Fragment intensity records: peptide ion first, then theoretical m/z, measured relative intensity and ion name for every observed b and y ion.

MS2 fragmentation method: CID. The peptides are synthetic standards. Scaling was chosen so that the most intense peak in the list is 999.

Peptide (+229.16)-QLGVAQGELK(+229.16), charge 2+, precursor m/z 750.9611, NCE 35
874.520[999] [y(6)]|1030.609[849] [y(8)]|627.403[779] [b(4)]|1143.693[739] [y(9)]
358.229[659] [b(1)]|675.424[629] [y(4)]|528.334[609] [b(3)]|1012.562[539] [b(8)]
489.360[529] [y(2)]|698.440[519] [b(5)]|826.498[420] [b(6)]|471.313[380] [b(2)]
376.276[370] [y(1)]|803.482[350] [y(5)]|1125.646[280] [b(9)]|973.588[190] [y(7)]
883.520[120] [b(7)]|618.402[100] [y(3)]|572.350[20] [y(9)^2+]

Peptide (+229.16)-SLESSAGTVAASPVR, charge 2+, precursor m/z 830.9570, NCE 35
1102.585[999] [y(12)]|559.329[709] [b(3)]|1231.628[440] [y(13)]|857.484[390] [y(9)]
1015.553[350] [y(11)]|1203.642[330] [b(11)]|1344.712[320] [y(14)]|928.521[310] [y(10)]
804.430[290] [b(6)]|1132.605[270] [b(10)]|646.361[260] [b(4)]|733.393[260] [b(5)]
962.499[260] [b(8)]|1290.674[240] [b(12)]|317.202[230] [b(1)]|600.346[230] [y(6)]
1061.568[230] [b(9)]|430.286[220] [b(2)]|800.462[170] [y(8)]|861.452[150] [b(7)]
1486.795[140] [b(14)]|699.415[130] [y(7)]|458.272[110] [y(4)]|529.309[100] [y(5)]
371.240[80] [y(3)]|429.246[30] [y(9)^2+]|508.280[30] [y(11)^2+]|400.735[10] [y(8)^2+]

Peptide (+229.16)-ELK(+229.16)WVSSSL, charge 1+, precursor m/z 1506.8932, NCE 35
1114.703[999] [b(5)]|1015.634[779] [b(4)]|829.555[649] [b(3)]|1201.734[360] [b(6)]
1148.688[310] [y(8)]|1288.767[280] [b(7)]|1375.799[270] [b(8)]|1035.604[140] [y(7)]
472.297[20] [b(2)]